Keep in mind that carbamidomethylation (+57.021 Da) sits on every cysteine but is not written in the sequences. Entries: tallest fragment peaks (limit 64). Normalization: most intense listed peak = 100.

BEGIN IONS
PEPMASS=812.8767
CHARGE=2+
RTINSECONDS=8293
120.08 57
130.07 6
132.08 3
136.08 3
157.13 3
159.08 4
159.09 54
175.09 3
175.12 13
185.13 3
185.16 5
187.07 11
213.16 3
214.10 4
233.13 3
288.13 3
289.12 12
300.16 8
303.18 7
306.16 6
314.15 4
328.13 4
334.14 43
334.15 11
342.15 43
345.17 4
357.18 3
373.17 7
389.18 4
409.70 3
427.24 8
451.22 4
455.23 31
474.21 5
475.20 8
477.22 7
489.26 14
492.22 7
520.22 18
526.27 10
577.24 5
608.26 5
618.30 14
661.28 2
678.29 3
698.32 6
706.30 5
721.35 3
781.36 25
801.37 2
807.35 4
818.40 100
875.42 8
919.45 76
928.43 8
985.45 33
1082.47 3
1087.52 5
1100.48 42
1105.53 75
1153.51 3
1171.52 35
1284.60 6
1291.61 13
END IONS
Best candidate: DAFWWTPLMCAAR (99%)
Calculated monoisotopic mass: 1623.7326 Da
Precursor error: +3.8 ppm
Labelled peaks: F immonium 120.08, a2 159.08, W immonium 159.09, y1 175.12, b2 187.07, internal-WT 288.13, internal-FW-CO 306.16, b3 334.14, internal-FW 334.15, internal-WW-CO 345.17, internal-WW 373.17, y7^2 409.70, y8-H2O^2 451.22, internal-WWT 474.21, y4 477.22, a4 492.22, b4 520.22, y5 608.26, b5 706.30, y6 721.35, y7-NH3 801.37, b6 807.35, y7 818.40, y8 919.45, y9-H2O 1087.52, y9 1105.53, y10 1291.61

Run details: Material from Homo sapiens was analysed. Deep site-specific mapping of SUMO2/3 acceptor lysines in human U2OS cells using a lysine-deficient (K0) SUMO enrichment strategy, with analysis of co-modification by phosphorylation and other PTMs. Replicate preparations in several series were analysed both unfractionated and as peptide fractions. Peptides were generated by digestion with trypsin. Ions fragmented via HCD.